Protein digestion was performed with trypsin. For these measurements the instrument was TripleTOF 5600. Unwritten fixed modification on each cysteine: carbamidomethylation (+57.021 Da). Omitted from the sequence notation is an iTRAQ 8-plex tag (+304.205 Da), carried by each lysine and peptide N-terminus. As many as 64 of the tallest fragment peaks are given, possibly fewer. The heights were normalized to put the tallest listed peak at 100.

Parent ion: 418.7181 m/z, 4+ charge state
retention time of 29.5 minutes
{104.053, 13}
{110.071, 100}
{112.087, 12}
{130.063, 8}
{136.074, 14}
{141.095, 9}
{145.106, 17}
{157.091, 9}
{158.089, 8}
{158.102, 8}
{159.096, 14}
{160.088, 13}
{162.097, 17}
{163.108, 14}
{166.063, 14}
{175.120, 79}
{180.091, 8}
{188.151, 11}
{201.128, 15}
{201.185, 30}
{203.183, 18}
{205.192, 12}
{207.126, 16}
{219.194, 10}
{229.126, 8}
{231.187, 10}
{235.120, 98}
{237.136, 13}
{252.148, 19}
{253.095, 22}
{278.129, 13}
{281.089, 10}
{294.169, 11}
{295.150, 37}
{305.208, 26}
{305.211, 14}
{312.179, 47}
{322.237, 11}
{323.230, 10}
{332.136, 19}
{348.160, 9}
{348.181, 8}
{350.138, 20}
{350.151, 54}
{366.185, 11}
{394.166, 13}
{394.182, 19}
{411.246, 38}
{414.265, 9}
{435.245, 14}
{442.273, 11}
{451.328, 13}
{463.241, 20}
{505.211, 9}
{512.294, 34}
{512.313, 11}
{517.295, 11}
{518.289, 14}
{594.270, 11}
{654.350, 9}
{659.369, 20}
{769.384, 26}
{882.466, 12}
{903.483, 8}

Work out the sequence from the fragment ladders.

The neutral mass calculated from the precursor m/z 418.7181 and charge 4+ is 1670.843 Da.

y ions, from the C-terminus, starting at water plus a proton (19.018):
y1 175.120: +156.102 = R
y2 312.179: +137.059 = H
y3 411.246: +99.067 = V
y4 512.294: +101.048 = T
y5 659.369: +147.075 = F
y7 903.483: +244.114 = a mass that would fit F + P, or L/I + M
MH+ exceeds the last y ion by 768.37, corresponding to a stretch that the mass alone does not identify

b ions: N-terminus first, starting mass one proton (1.007):
b2 517.295: +516.288 = a mass that would fit D + P, after taking off the terminal +304.21
b3 654.350: +137.055 = H
b4 769.384: +115.034 = D
b5 882.466: +113.082 = L/I

Joining the ladders at b 882.466 and y 659.369: 131.02 = M

Sequence with mass gaps: [516.288 Da]HDLMFTVHR. Each L may be isoleucine.

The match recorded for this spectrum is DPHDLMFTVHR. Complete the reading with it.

The gap of 516.288 is [+304.2054]-DP, calculated 516.285.
Calculated mass 1670.851 Da; observed 1670.843 Da.

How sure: 99%
Labelled peaks:
- M immonium, 104.053
- H immonium, 110.071
- R-NH3 immonium, 112.087
- y(1), 175.120
- y(2)-H2O, 294.169
- y(2)-NH3, 295.150
- y(2), 312.179
- y(3), 411.246
- y(4), 512.294
- b(2), 517.295
- int(PHDLM), 594.270
- b(3), 654.350
- y(5), 659.369
- b(4), 769.384
- b(5), 882.466
- y(7), 903.483